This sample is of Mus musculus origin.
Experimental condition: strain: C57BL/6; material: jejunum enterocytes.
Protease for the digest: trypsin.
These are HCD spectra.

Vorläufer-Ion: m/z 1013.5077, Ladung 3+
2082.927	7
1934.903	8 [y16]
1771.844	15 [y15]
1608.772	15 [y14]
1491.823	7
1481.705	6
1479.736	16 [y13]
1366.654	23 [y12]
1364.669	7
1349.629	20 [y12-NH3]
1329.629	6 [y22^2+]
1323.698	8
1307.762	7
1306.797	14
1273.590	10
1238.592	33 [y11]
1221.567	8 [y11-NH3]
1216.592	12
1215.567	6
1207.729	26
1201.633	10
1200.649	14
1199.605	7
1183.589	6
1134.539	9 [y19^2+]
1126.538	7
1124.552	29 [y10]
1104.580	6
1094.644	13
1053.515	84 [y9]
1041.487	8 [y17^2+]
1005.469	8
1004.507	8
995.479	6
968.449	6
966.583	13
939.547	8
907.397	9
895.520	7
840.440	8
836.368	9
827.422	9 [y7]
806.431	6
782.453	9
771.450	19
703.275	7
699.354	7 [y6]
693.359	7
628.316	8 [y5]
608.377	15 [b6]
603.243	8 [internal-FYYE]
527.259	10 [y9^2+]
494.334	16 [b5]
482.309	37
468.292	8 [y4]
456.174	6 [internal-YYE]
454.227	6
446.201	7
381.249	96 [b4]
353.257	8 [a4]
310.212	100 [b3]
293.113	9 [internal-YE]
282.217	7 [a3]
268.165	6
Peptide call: (+26.02)-LGLALNYSVFYYEIQNAPEQAC(+57.02)HLAK
Reliability: 0.90
Alternatives: none
Monoisotopic mass: 3037.5008 Da; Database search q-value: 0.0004; Protein match: 14-3-3 protein gamma (Ywhag, P61982); Location: 173-198; Protein's organism: Mus musculus; Precursor neutral mass: 3037.501 Da; Residues the ladder does not order: L1-L3, S8-V9, P18-E19, H23-K26